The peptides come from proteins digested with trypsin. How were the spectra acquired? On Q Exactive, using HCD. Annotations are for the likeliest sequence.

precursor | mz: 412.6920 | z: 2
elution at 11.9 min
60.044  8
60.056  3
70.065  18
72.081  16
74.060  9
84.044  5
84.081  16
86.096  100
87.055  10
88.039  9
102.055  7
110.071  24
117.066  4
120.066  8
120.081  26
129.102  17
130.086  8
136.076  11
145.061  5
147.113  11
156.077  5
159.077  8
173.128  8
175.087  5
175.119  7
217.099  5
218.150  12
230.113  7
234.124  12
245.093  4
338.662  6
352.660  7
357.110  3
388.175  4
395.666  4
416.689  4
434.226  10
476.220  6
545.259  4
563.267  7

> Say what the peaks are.
147.113 y1 +K, 218.150 y2 +A, 434.226 y4 +SE, 563.267 y5 +E, 129.102 y1-H2O, 130.086 y1-NH3, 545.259 y5-H2O, 245.093 b2-NH3, 87.055 a1, 234.124 a2, 60.044 Imm-S, 84.044 Imm-E-H2O, 84.081 Imm-K-NH3, 102.055 Imm-E, 120.081 Imm-F

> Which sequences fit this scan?
1) NFESEAK 99%

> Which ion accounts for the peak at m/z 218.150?
m/z 218.150 is due to y2, that is, the last 2 residues (AK), charge 1+.